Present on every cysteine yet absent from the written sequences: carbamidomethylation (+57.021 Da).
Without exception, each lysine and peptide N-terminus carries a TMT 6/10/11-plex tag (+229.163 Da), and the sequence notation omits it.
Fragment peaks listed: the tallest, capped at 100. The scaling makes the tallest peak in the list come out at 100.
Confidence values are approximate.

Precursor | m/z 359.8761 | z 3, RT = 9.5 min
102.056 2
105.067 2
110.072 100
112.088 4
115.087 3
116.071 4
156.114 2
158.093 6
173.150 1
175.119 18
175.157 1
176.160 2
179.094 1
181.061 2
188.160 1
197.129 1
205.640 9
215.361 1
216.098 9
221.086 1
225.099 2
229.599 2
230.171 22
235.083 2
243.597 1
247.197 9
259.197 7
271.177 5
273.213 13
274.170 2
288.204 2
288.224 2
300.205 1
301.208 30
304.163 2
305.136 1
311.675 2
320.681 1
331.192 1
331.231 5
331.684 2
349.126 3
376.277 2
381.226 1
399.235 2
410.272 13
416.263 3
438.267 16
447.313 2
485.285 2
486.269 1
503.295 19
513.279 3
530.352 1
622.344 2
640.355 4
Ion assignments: y1+ +R = 175.12, y2+ +L = 288.20, y3+ +Q = 416.26, y4+ +S = 503.30, y5+ +H = 640.36, y5++ = 320.68, b1+ +A = 301.21, b2+ +H = 438.27, b4++ +HS = 331.68, y1-NH3+ = 158.09, y2-NH3+ = 271.18, y3-NH3+ = 399.24, y4-H2O+ = 485.29, y4-NH3+ = 486.27, y5-H2O+ = 622.34, y5-H2O++ = 311.68, a1+ = 273.21, a2+ = 410.27, internal SQ = 216.10, internal HS = 225.10, imm. H = 110.07, imm. R-NH3 = 112.09, whole tag = 230.17
Interpretation: AHHSQLR
Reliability: 99%
Mods: only the fixed ones | Precursor error: +2.1 ppm | Intensity explained: 77% | Bonds covered: 6 of 6 | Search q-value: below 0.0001 | From protein: Brefeldin A-inhibited guanine nucleotide-exchange protein 1 (Arfgef1, G3X9K3) | Taxon: Mus musculus

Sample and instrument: The specimen is from Mus musculus. Conditions of this sample: material: skeletal muscle. Protease used: trypsin. Acquisition instrument: Q Exactive HF.